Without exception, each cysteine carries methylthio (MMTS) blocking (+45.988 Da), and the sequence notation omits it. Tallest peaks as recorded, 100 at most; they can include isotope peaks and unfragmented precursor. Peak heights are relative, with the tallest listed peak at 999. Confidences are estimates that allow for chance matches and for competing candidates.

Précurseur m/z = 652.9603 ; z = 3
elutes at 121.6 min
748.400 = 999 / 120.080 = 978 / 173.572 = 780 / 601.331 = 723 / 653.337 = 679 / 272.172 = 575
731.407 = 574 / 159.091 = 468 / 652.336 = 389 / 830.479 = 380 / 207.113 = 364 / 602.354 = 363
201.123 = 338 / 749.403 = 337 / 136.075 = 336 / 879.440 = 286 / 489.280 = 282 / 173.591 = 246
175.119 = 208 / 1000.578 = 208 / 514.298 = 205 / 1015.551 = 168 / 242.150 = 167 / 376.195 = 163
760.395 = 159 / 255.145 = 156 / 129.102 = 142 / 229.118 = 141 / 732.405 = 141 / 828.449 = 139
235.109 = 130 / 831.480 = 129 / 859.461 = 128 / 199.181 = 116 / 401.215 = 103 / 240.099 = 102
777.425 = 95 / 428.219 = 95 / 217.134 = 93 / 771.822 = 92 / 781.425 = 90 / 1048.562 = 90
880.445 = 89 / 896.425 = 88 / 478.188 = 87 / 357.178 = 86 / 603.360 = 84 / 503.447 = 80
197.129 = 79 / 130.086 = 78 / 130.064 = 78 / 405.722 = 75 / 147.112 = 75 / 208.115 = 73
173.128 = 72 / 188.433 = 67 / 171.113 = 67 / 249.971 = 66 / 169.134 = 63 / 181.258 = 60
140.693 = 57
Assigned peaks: 175.119 y1 +R, 272.172 y2 +P, 401.215 y3 +E, 514.298 y4 +L, 601.331 y5 +S, 748.400 y6 +F, 879.440 y7 +M, 229.118 b2 +DL, 255.145 y2-NH3, 201.123 a2, 207.113 FS-CO internal, 235.109 FS internal, 120.080 imm F, 159.091 imm W, 208.115 FS-CO internal M+1, 749.403 y6 M+1, 880.445 y7 M+1
Peptide call: DLWQTCGDLMFSLEPR (firm)
Chemical formula: C85H129N21O26S3; Calculated monoisotopic mass: 1955.8580 Da; Cleavages seen: 8 of 15; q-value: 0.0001

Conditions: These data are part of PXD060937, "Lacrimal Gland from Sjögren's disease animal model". This one is from Mus musculus. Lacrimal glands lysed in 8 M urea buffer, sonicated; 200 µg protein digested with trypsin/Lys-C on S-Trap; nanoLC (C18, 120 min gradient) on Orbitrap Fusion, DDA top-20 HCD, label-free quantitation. Experimental condition: material: lacrimal gland; strain: NOR/LtJ (NOD-derived); health: Sjögren's disease model (dry eye); time: 38 weeks of age; extract: urea lysate, S-Trap tryptic digest. Protease: trypsin. Spectra were recorded on Orbitrap Fusion ETD using HCD fragmentation.